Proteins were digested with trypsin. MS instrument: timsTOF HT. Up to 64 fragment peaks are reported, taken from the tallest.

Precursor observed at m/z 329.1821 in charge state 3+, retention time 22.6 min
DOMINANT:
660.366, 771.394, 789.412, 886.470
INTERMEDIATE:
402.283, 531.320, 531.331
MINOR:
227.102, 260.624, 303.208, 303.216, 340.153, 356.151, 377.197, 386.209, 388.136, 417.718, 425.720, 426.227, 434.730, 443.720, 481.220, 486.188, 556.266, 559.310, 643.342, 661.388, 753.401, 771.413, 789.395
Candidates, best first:
1. VPEEEVKR: very high
Calculated monoisotopic mass: 984.5240 Da | Mass error: +0.5 ppm | Matched intensity: 81% | Cleavages seen: 6 of 7 | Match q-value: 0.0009 | Observed mass: 984.524 Da | Residues the ladder does not order: K7-R8
Labelled peaks:
internal PE: 227.102
y2: 303.216
y6-H2O++: 386.209
internal EEE: 388.136
y3: 402.283
y7-H2O++: 434.730
y4: 531.320
y5-NH3: 643.342
y5: 660.366
y6-H2O: 771.394
y6: 789.412
y7: 886.470